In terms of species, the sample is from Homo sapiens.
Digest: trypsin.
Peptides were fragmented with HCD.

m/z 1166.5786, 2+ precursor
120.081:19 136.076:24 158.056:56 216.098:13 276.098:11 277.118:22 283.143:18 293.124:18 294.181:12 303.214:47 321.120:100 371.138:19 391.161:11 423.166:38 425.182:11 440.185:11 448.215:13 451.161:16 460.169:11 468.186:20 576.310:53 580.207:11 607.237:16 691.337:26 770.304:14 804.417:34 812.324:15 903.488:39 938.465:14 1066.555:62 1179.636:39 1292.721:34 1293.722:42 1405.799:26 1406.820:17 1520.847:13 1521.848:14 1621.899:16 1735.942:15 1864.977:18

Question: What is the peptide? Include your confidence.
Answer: (carb)-NYFENTDILIYVIDSADRK
Certainty: 0.99
Other contenders: none close

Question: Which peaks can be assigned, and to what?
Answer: 120.081 = immonium F; 136.076 = immonium Y; 158.056 = b1; 216.098 = internal NT; 277.118 = internal FE; 293.124 = a2; 303.214 = y2; 321.120 = b2; 391.161 = internal FEN; 440.185 = internal YFE; 451.161 = b3-NH3; 460.169 = internal ENTD; 468.186 = b3; 576.310 = y5; 580.207 = b4-NH3; 691.337 = y6; 804.417 = y7; 812.324 = b6; 903.488 = y8; 1066.555 = y9; 1179.636 = y10; 1292.721 = y11; 1293.722 = y11 iso1; 1405.799 = y12; 1520.847 = y13; 1521.848 = y13 iso1; 1621.899 = y14; 1735.942 = y15; 1864.977 = y16

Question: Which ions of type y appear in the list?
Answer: y2, y5, y6, y7, y8, y9, y10, y11, y12, y13, y14, y15 and y16.

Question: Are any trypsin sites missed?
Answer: 1 altogether: after R18.